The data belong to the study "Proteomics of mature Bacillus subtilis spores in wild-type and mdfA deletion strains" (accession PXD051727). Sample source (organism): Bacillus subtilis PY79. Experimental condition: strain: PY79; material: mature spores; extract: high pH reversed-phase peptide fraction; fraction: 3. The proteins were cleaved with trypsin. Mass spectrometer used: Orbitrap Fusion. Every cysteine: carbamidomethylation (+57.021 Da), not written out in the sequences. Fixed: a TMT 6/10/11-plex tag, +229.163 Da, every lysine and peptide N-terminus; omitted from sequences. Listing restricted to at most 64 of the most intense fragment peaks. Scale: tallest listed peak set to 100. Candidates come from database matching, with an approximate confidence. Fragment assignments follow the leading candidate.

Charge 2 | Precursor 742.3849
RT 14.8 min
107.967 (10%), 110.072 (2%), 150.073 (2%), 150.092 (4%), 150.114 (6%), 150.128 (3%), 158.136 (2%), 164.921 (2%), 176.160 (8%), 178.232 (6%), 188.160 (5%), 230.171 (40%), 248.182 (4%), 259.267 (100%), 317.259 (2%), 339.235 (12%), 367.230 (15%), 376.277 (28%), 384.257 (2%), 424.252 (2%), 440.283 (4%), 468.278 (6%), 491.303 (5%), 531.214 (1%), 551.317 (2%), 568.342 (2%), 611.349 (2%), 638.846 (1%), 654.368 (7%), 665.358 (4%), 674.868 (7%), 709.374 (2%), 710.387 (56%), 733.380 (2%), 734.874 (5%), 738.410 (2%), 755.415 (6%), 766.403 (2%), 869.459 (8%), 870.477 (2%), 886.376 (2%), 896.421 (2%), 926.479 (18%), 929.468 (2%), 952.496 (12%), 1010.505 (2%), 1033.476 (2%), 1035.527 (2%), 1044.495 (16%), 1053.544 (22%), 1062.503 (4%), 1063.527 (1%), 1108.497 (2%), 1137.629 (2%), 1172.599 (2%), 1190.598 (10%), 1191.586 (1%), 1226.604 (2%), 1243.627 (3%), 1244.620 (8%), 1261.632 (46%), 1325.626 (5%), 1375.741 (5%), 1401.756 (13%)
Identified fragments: immonium H 110.072 | intact tag 230.171 | a1 339.235 | b1 367.230 | y1 376.277 | a2 440.283 | b2 468.278 | y2 491.303 | b3-CH4SO 551.317 | y3 654.368 | b4-CH4SO 665.358 | precursor-CH4SO^2+ 710.387 | precursor-H2O^2+ 733.380 | y4 755.415 | b5-CH4SO 766.403 | y5 869.459 | b6-CH4SO 929.468 | y6-CH4SO 952.496 | b7-CH4SO 1044.495 | y7-CH4SO 1053.544 | b7 1108.497
Possible identities:
1. HTM(ox)NTYDK (0.99)
Matched intensity: 45%
Source protein: FMN reductase (NADPH) (nfrA1, P39605)
Position in protein: 196-203
Precursor neutral mass: 1482.755 Da